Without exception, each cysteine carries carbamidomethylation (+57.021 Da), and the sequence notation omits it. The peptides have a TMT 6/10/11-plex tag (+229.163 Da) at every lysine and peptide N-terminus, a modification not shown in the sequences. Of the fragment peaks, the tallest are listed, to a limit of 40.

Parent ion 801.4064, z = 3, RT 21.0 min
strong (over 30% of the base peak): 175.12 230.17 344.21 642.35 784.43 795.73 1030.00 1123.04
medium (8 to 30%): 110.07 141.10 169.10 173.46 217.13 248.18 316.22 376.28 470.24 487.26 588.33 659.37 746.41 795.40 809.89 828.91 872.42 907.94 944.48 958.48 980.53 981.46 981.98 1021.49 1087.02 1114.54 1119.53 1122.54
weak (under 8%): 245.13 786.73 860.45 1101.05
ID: NPFASGGSGDTNAGRPSLPSQR [0.90]
Chemical formula: C97[13C]4H161N32[15N]O35
Calculated monoisotopic mass: 2401.1937 Da
Matched intensity: 79%
Cleavages seen: 9 of 21
Organism: Chaetomium thermophilum
Neutral mass: 2401.197 Da
Peak identities: 175.12 (y1+), 487.26 (y4+), 784.43 (y7+), 642.35 (y12++), 828.91 (y17++), 872.42 (y18++), 907.94 (y19++), 1030.00 (y21++), 344.21 (b1+), 588.33 (b3+), 659.37 (b4+), 746.41 (b5+), 860.45 (b7+), 1119.53 (b10+), 809.89 (b15++), 958.48 (b18++), 470.24 (y4-NH3+), 980.53 (y9-NH3+), 1021.49 (y21-NH3++), 316.22 (a1+), 795.40 (precursor-H2O+++), 795.73 (precursor-NH3+++), 217.13 (internal PF-CO), 245.13 (internal PF), 230.17 (whole tag)

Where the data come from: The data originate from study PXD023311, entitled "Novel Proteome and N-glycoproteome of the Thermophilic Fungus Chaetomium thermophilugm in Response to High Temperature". Sample species: Thermochaetoides thermophila. Sample details: strain: CGMCC 3.17990; material: mycelium; medium: CCM medium; time: 3 days growth; temperature: 30, 50 and 55 °C mixed in one TMT set; fraction: 2. Digested with trypsin. Spectra from Q Exactive Plus, fragmentation method HCD.